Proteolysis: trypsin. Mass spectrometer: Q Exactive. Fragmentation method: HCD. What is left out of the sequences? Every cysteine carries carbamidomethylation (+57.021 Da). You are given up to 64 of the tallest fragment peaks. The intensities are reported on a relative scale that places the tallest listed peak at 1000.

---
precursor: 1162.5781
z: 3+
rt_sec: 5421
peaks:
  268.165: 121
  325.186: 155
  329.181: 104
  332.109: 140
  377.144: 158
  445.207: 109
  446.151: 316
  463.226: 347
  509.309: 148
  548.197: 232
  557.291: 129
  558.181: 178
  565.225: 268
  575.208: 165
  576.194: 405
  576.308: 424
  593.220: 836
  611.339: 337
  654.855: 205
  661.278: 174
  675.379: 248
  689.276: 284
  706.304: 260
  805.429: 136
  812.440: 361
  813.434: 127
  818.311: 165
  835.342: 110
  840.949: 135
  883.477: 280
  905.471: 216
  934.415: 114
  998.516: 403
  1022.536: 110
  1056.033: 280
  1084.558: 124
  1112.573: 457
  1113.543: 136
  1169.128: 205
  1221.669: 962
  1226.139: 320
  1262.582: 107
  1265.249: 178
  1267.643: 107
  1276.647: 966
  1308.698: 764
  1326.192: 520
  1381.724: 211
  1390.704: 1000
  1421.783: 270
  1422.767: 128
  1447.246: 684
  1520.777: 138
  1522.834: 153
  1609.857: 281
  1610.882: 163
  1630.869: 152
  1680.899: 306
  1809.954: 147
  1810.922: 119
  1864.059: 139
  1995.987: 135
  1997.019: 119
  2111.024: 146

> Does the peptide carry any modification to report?
No, nothing to report.

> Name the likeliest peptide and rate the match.
TDDNFIEVTNLLDWEASTLSPQLAHVLGGSSR
Conf.: 99%
Also possible: nothing close

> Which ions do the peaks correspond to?
ion	m/z
y7-H2O++	329.181
b3+	332.109
internal-DNF	377.144
y5-H2O+	445.207
b4+	446.151
y5+	463.226
a5+	565.225
b5-H2O+	575.208
b5-NH3+	576.194
y6+	576.308
b5+	593.220
y12++	611.339
y13++	654.855
y7+	675.379
b6-NH3+	689.276
b6+	706.304
y16++	805.429
y8+	812.440
b7-NH3+	818.311
b7+	835.342
y17++	840.949
y9+	883.477
y18++	905.471
b8+	934.415
y19++	998.516
y20++	1056.033
y21++	1112.573
y22++	1169.128
y12+	1221.669
y23++	1226.139
b11+	1262.582
y24-H2O++	1267.643
y24++	1276.647
y13+	1308.698
y25++	1326.192
y26-H2O++	1381.724
y26++	1390.704
y14+	1421.783
y27++	1447.246
y28++	1520.777
y15+	1522.834
y16+	1609.857
y17+	1680.899
y18+	1809.954
y19+	1995.987
y20+	2111.024

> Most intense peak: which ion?
Peak at m/z 1390.704, assigned y26++: the last 26 residues (EVTNLLDWEASTLSPQLAHVLGGSSR), charge 2+.

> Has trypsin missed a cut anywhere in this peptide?
Zero missed sites.

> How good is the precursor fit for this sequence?
Expected m/z 1162.5776; deviation +0.4 ppm.

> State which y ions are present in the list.
y5, y6, y7, y8, y9, y12, y13, y14, y15, y16, y17, y18, y19, y20, y21, y22, y23, y24, y25, y26, y27 and y28.